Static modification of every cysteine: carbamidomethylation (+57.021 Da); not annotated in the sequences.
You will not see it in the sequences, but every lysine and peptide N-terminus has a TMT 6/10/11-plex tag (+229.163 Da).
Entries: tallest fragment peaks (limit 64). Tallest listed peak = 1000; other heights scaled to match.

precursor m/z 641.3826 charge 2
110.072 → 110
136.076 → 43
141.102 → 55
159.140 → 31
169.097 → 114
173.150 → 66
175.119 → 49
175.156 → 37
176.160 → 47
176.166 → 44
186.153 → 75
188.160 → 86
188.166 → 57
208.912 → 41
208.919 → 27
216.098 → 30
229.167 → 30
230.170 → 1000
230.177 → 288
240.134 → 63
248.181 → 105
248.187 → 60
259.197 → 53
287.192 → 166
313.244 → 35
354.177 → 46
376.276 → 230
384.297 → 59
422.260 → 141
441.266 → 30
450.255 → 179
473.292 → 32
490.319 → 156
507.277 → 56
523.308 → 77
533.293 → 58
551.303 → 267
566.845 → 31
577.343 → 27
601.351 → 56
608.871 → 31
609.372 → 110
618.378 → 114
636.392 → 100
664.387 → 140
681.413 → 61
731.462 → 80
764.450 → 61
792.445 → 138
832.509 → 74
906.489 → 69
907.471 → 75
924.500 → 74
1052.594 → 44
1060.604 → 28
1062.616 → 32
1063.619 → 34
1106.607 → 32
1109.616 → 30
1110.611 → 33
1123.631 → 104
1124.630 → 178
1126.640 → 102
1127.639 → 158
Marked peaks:
376.276  y1+ +K
490.319  y2+ +N
618.378  y3+ +Q
731.462  y4+ +L
832.509  y5+ +T
287.192  b1+ +G
450.255  b2+ +Y
551.303  b3+ +T
664.387  b4+ +L
792.445  b5+ +Q
906.489  b6+ +N
473.292  y2-NH3+
601.351  y3-NH3+
533.293  b3-H2O+
259.197  a1+
422.260  a2+
523.308  a3+
636.392  a4+
764.450  a5+
136.076  Imm-Y
230.170  whole tag
Candidates, best first:
1) GYTLQNK [secure]
Modifications: only the fixed ones
Elemental formula: C52[13C]8H98N12[15N]2O16
Error: +0.9 ppm
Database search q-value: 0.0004
From protein: Dedicator of cytokinesis protein 5 (DOCK5, Q9H7D0)
Protein positions: 47-53
Taxon: Homo sapiens

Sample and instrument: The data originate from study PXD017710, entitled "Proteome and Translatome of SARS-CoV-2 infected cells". Material from Homo sapiens was analysed. Conditions of this sample: run type: fraction series; material: cells; fraction: 5. Proteolytic enzyme: trypsin. The mass spectrometer used was Q Exactive HF, with HCD as the fragmentation method.